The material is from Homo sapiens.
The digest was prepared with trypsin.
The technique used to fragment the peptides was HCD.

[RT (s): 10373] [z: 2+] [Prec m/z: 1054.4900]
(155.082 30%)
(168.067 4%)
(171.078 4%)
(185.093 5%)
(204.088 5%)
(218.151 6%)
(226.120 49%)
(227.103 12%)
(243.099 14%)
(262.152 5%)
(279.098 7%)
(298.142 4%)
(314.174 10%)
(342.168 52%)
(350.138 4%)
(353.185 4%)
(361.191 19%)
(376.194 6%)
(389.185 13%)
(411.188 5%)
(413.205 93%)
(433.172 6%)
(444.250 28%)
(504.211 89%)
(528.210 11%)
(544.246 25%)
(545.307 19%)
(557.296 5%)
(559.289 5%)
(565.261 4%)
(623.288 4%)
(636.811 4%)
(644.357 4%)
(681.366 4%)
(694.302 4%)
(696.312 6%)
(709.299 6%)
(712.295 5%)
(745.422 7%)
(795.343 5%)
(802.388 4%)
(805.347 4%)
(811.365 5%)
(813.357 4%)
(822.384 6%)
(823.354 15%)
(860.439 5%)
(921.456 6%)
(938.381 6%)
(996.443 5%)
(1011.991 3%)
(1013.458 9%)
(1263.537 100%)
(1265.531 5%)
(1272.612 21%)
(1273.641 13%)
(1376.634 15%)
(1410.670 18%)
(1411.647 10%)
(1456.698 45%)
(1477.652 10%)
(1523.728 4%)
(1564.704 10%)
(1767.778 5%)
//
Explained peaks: y2 at 262.152, y5 at 565.261, y6 at 694.302, y7 at 823.354, y8 at 938.381, y11 at 1263.537, y12 at 1376.634, y13 at 1477.652, y14 at 1564.704, b5 at 544.246, y7-H2O at 805.347, int(VAMS) at 389.185
Peptide: [Carbamyl]-AQVAMSTLPVEDEESSESR (prob. 90%)
Formula: C84H138N24O37S | Backbone bonds with an ion: 9 of 18 | Source protein: General transcription factor II-I (GTF2I, P78347) | Protein positions: 2-20 | Taxon: Homo sapiens | Observed mass: 2106.965 Da | Stretches of unproven order: A1-M5, P9-E11, S15-E17, S18-R19